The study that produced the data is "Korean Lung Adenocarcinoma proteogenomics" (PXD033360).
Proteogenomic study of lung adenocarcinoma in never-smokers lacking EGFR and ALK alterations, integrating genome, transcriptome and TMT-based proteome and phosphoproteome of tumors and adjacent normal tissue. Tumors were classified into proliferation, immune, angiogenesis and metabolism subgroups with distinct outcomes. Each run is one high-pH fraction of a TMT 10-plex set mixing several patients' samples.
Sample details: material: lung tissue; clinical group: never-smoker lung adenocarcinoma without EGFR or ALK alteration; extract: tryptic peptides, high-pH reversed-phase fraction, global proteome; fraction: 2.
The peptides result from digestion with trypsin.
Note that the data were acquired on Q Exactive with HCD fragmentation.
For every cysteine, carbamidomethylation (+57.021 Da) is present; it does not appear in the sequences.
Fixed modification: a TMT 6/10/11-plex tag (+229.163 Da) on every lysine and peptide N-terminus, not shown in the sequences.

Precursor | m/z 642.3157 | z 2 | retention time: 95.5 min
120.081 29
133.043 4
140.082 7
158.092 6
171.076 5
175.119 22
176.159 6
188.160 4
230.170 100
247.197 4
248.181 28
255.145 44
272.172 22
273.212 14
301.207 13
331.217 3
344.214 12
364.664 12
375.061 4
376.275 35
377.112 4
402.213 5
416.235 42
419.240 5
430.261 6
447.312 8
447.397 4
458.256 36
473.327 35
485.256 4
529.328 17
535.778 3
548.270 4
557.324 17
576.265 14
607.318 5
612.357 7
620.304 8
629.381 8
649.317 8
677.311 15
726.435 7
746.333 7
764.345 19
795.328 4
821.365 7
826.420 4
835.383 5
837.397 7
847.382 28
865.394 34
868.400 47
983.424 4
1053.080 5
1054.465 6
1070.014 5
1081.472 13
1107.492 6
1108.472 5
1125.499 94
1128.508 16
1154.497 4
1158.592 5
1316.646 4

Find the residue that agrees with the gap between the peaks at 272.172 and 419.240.
The residue mass of phenylalanine (F) is 147.068, which matches the gap of 147.068.

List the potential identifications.
ADCTSTFPR
ID confidence: very strong

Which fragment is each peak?
120.08 is immonium F; 133.04 is immonium C(cam); 158.09 is y1-NH3; 175.12 is y1; 230.17 is intact tag; 255.15 is y2-NH3; 272.17 is y2; 273.21 is a1; 301.21 is b1; 377.11 is int. DCT; 402.21 is y3-NH3; 416.24 is b2; 419.24 is y3; 548.27 is a3; 576.27 is b3; 607.32 is y5; 649.32 is a4; 677.31 is b4; 746.33 is b5-H2O; 764.35 is b5; 837.40 is a6; 847.38 is b6-H2O; 865.39 is b6; 868.40 is y7; 983.42 is y8

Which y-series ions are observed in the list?
y1, y2, y3, y5, y7 and y8.

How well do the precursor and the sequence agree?
Since the calculated m/z is 642.3162, the error works out to -0.8 ppm.

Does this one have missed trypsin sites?
No missed sites.

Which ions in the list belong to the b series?
b1, b2, b3, b4, b5 and b6.